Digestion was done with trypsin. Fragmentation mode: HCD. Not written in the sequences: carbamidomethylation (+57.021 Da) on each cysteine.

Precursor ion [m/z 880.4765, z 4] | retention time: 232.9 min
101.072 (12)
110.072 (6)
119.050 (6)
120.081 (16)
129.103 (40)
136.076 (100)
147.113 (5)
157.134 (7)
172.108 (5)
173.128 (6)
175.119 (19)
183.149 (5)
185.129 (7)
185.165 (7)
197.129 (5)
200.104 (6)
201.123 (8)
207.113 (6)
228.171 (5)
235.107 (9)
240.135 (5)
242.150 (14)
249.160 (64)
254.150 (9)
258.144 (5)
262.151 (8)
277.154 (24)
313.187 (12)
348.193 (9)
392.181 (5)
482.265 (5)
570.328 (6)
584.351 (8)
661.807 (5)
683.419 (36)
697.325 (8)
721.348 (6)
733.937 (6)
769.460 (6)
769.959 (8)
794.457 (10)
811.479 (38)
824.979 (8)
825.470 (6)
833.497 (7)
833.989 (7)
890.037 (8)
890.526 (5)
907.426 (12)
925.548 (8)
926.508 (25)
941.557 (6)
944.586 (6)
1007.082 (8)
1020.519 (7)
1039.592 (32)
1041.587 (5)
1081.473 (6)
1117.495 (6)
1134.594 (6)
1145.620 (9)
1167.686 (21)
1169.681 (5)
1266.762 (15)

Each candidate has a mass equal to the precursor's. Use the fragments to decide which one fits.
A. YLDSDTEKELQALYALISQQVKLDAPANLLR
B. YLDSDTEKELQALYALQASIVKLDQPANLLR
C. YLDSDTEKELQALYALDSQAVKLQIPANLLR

The answer is YLDSDTEKELQALYALQASIVKLDQPANLLR, option B. The number of matched b and y ions is 11 for A, 19 for B and 11 for C.

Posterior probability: 99%
Marked peaks:
101.072,Imm-Q
136.076,Imm-Y
157.134,int. AL-CO
172.108,int. QA-CO
173.128,int. SI-CO
175.119,y1
185.129,int. AL
200.104,int. QA
201.123,int. SI
207.113,int. YA-CO
228.171,int. VK
235.107,int. YA
240.135,int. EK-H2O
242.150,int. LQ
249.160,a2
258.144,int. EK
277.154,b2
313.187,int. LQA
348.193,int. ALY
392.181,b3
584.351,y10 2+
661.807,b11 2+
683.419,y6
697.325,b12 2+
733.937,y13 2+
769.460,y14 2+
769.959,y14 2+ 13C
794.457,y7-NH3
811.479,y7
824.979,y15-NH3 2+
833.497,y15 2+
890.037,y16 2+
925.548,y17 2+
926.508,y8
1007.082,y18 2+
1039.592,y9
1081.473,b9
1167.686,y10
1266.762,y11